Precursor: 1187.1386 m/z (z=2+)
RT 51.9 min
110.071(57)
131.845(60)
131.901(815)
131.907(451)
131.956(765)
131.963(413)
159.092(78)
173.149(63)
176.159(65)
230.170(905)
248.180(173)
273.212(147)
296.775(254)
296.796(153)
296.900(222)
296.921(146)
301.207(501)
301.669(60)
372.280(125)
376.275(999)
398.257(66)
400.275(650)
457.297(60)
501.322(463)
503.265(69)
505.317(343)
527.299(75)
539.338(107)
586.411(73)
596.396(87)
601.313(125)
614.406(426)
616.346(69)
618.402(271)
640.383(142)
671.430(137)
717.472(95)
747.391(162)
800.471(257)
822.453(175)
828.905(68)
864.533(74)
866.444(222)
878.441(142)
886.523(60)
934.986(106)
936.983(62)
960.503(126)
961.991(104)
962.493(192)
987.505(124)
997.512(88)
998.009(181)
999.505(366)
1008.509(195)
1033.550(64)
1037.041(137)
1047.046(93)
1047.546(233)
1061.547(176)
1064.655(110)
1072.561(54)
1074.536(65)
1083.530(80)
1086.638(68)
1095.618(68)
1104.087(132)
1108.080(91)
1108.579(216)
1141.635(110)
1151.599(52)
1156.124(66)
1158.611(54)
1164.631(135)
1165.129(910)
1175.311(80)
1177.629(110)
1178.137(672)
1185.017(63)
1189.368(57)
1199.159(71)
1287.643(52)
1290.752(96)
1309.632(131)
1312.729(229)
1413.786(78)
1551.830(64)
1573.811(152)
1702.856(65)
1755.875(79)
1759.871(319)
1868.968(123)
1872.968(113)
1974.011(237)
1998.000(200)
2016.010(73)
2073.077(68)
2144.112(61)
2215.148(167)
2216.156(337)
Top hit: [TMT6plex]-AVTLGEC[Carbamidomethyl]TPETVFVLEK[TMT6plex] with a sodium ion in place of a proton (+21.982 Da); the site is not settled
P(correct): 90%
From protein: inorganic diphosphatase (DQK91_20870, A0A6M4XCM7); Position in protein: 35-51; Measured neutral mass: 2372.263 Da
Explained peaks: {"376.28": "y1", "505.32": "y2", "618.40": "y3", "717.47": "y4", "864.53": "y5", "1064.66": "y7", "1312.73": "y9", "1413.79": "y10", "1573.81": "y11", "1702.86": "y12", "1759.87": "y13", "1872.97": "y14", "936.98": "y14 2+", "1974.01": "y15", "987.51": "y15 2+", "2073.08": "y16", "1037.04": "y16 2+", "301.21": "b1", "400.28": "b2", "501.32": "b3", "614.41": "b4", "671.43": "b5", "800.47": "b6", "960.50": "b7", "1061.55": "b8", "1158.61": "b9", "1309.63": "b10", "1755.88": "b14", "1868.97": "b15", "1998.00": "b16", "596.40": "b4-H2O", "273.21": "a1", "372.28": "a2", "586.41": "a4", "1033.55": "a8", "1178.14": "prec-H2O 2+", "230.17": "tag ion"}

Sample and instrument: The sample was obtained from Oceanidesulfovibrio marinus. Recorded for this sample: run type: fraction series; strain: CS1; material: cells. Enzymatic digestion was performed using trypsin. Precursors were fragmented using HCD; instrument: Q Exactive Plus.